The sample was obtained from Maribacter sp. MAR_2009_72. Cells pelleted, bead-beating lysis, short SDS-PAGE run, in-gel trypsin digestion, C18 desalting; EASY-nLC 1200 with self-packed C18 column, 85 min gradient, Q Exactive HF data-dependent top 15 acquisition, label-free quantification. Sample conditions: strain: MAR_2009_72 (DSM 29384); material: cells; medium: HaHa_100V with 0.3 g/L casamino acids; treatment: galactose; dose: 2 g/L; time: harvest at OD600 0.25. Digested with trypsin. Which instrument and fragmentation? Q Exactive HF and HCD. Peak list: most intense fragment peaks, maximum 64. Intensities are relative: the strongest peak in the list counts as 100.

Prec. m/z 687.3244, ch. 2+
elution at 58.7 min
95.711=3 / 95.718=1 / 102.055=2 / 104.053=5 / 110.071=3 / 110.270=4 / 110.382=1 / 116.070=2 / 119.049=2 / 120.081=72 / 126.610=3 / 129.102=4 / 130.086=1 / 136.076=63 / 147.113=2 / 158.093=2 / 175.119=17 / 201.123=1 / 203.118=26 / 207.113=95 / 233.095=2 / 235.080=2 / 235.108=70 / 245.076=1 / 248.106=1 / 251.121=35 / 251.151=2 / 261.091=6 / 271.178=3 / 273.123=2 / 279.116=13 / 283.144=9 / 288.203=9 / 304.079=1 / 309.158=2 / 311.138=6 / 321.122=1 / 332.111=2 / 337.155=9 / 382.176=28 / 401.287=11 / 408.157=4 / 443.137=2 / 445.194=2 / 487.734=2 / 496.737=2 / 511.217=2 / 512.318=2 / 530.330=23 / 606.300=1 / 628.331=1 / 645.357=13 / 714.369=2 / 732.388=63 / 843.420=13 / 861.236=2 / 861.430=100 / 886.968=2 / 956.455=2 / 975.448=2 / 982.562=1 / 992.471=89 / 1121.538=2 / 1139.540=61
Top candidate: AYFMESDEILR
Confidence: very high
Chemical formula: C61H92N14O20S; Theoretical neutral mass: 1372.6333 Da; Share of listed intensity explained: 90%; Backbone bonds with an ion: 9 of 10; Precursor neutral mass: 1372.634 Da
Fragment assignments: 175.12 (y1), 288.20 (y2), 401.29 (y3), 530.33 (y4), 645.36 (y5), 732.39 (y6), 861.43 (y7), 992.47 (y8), 496.74 (y8^2), 1139.54 (y9), 235.11 (b2), 382.18 (b3), 158.09 (y1-17), 271.18 (y2-17), 512.32 (y4-18), 628.33 (y5-17), 843.42 (y7-18), 975.45 (y8-17), 487.73 (y8-18^2), 1121.54 (y9-18), 207.11 (a2), 233.10 (int(ME-28)), 245.08 (int(DE)), 251.12 (int(FM-28)), 261.09 (int(ME)), 279.12 (int(FM)), 283.14 (int(YF-28)), 311.14 (int(YF)), 332.11 (int(ESD)), 408.16 (int(FME)), 445.19 (int(SDEI)), 102.06 (imm(E)), 104.05 (imm(M)), 120.08 (imm(F)), 136.08 (imm(Y))